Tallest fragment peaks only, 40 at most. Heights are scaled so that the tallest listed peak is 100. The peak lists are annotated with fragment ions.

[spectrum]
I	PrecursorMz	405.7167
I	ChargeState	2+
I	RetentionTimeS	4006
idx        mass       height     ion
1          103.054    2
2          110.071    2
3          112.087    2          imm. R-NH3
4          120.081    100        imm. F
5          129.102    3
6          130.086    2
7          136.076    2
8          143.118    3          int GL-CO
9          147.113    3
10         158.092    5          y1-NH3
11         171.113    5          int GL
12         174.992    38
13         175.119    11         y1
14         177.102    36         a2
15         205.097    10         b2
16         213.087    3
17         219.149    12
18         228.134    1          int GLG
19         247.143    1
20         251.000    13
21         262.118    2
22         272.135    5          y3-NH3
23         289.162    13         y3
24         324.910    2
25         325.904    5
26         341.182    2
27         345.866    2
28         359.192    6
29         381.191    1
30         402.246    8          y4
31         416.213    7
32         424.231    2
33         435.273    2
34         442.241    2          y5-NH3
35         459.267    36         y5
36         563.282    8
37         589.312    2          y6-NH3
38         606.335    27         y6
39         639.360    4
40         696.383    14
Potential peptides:
* GFFGLGGR (confidence 0.99)
Molecular formula: C38H55N11O9
Error: +0.5 ppm
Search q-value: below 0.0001
Neutral mass: 809.419 Da
Order taken from the database: G1-F2

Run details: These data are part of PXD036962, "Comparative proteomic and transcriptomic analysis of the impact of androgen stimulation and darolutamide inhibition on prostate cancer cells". Origin (species): Homo sapiens. Sample conditions: strain: VCaP; material: prostate cancer cell line. Digestion enzyme: trypsin. Spectra from Q Exactive Plus, fragmentation method HCD.